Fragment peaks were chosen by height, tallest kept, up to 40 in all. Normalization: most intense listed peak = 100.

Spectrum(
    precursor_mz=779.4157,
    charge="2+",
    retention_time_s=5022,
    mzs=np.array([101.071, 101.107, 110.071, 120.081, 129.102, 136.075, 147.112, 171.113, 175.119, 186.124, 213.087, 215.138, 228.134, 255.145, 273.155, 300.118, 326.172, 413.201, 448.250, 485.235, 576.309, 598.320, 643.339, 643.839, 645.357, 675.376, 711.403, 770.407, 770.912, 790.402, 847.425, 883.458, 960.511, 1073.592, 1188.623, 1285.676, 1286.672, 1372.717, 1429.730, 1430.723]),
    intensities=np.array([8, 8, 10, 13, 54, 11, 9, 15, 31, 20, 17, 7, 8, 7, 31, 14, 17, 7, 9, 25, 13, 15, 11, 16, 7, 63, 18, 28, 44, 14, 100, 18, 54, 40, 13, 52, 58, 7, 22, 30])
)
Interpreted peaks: immonium Q = 101.071; a1 = 101.107; internal LG = 171.113; y1 = 175.119; b2 = 186.124; internal PD = 213.087; internal VQ = 228.134; b3-H2O = 255.145; b3 = 273.155; internal SPD = 300.118; internal PDL = 326.172; internal SPDL = 413.201; y4 = 448.250; b5 = 485.235; y5 = 576.309; b6 = 598.320; y12 2+ = 643.339; y12 2+ M+1 = 643.839; y6 = 675.376; b7 = 711.403; precursor-H2O 2+ = 770.407; precursor-H2O 2+ M+1 = 770.912; y7 = 790.402; y8 = 847.425; b9 = 883.458; y9 = 960.511; y10 = 1073.592; y11 = 1188.623; y12 = 1285.676; y12 M+1 = 1286.672; y13 = 1372.717; y14 = 1429.730; y14 M+1 = 1430.723
Best candidate: KGSPDLLGDVQSSVR, probability 99%
Modified residues: none; Elemental formula: C65H112N20O24; Calculated monoisotopic mass: 1556.8158 Da; Bonds covered: 12 of 14; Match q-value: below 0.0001; From protein: Integrin alpha-D (Itgad, Q3V0T4); Residues: 668-682; Taxon: Mus musculus

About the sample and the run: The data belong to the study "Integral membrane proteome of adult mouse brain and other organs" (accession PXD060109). Sample source (organism): Mus musculus. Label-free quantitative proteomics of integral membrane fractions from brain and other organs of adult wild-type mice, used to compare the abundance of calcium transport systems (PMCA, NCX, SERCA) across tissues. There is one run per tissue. Conditions of this sample: genotype: wild type; material: spleen; extract: integral membrane fraction (carbonate-extracted); time: adult. Proteins were digested with trypsin.